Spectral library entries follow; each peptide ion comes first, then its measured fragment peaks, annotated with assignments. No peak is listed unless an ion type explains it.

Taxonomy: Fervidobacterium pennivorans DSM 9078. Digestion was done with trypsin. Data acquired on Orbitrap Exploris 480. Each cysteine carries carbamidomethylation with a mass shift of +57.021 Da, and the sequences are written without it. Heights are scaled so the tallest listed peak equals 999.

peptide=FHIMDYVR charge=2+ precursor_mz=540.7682
120.081	222	imm F
136.076	149	imm Y
158.092	33	y1-NH3
175.119	237	y1
223.155	186	internal HI-CO
251.150	93	internal HI
257.138	255	a2
279.098	23	internal DY
285.134	873	b2
360.157	27	internal IMD
398.218	158	b3
410.135	35	internal MDY
420.221	22	y3-NH3
437.250	292	y3
467.234	291	y7++
497.217	21	internal HIMD
535.251	24	y4-NH3
552.276	87	y4
683.317	615	y5
779.378	29	y6-NH3
796.401	999	y6
933.458	40	y7
ID confidence: 0.99

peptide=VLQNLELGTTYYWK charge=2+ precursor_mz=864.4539
129.102	200	y1-H2O
130.086	100	y1-NH3
136.076	302	imm Y
147.113	238	y1
159.092	248	imm W
185.165	823	a2
200.139	117	internal NL-CO
213.160	456	b2
215.114	70	internal QN-CO
228.135	249	internal NL
242.149	244	internal LQ
243.108	436	internal QN
322.154	110	internal YW-CO
333.192	536	y2
339.164	258	internal NLE-H2O
341.217	240	b3
350.149	150	internal YW
356.191	416	internal LQN
357.180	160	internal NLE
423.186	99	internal GTTY
438.236	177	b4-NH3
455.261	211	b4
485.233	119	internal QNLE
496.256	495	y3
568.347	155	b5
659.321	304	y4
749.373	257	y12-H2O++
760.367	250	y5
861.415	179	y6
918.432	999	y7
1031.521	722	y8
1142.559	169	y9-H2O
1160.559	778	y9
1273.647	367	y10
1370.662	139	y11-NH3
1387.688	363	y11
1498.725	154	y12-NH3
1515.750	72	y12
ID confidence: 0.99

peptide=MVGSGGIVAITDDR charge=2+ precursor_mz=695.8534
175.119	460	y1
203.121	999	a2
228.135	66	internal GGI
231.116	313	b2
259.103	75	internal GSGG
288.139	105	b3
290.145	308	y2
341.218	94	internal GIVA
506.224	139	y4
619.302	122	y5
690.337	430	y6
789.409	603	y7
902.492	104	y8
959.509	176	y9
1016.533	247	y10
1143.562	58	y12-NH3
1160.587	950	y12
1259.655	67	y13
ID confidence: 0.99

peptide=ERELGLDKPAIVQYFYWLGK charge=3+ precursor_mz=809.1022
120.081	294	imm F
129.102	584	y1-H2O
130.086	110	y1-NH3
136.076	216	imm Y
147.113	186	y1
159.092	328	imm W
186.124	121	y2-H2O
204.134	561	y2
282.181	314	internal PAI
317.218	297	y3
503.292	238	y4
528.279	106	b4
585.301	93	b5
611.840	110	b11++
666.360	145	y5
670.386	128	a6
698.382	210	b6
725.402	92	b13++
795.408	102	b7-H2O
806.939	83	b14++
807.447	91	b14++ isotope
813.412	999	b7
880.471	103	b15++
941.505	487	b8
976.493	285	y7
1087.524	124	y8-NH3
1104.559	283	y8
1203.622	261	y9
1205.650	339	b11-NH3
1316.713	88	y10
1484.796	103	y12
ID confidence: 0.99

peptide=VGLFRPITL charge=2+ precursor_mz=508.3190
120.081	131	imm F
129.102	142	a2
132.102	259	y1
143.118	39	internal GL-CO
157.096	213	b2
171.113	21	internal GL
183.149	71	internal PI-CO
211.144	48	internal PI
215.138	74	y2-H2O
233.148	240	y2
270.181	52	b3
304.176	39	internal FR
335.705	22	b6++
443.286	33	y4
474.280	58	internal GLFR
545.357	21	a5
573.355	87	b5
582.362	29	y5-NH3
599.384	130	y5
728.442	60	y6-H2O
746.454	526	y6
755.489	254	a7
783.484	152	b7
856.538	64	a8
859.538	253	y7
866.523	59	b8-H2O
884.525	86	b8
898.550	23	y8-H2O
916.559	999	y8
ID confidence: 0.99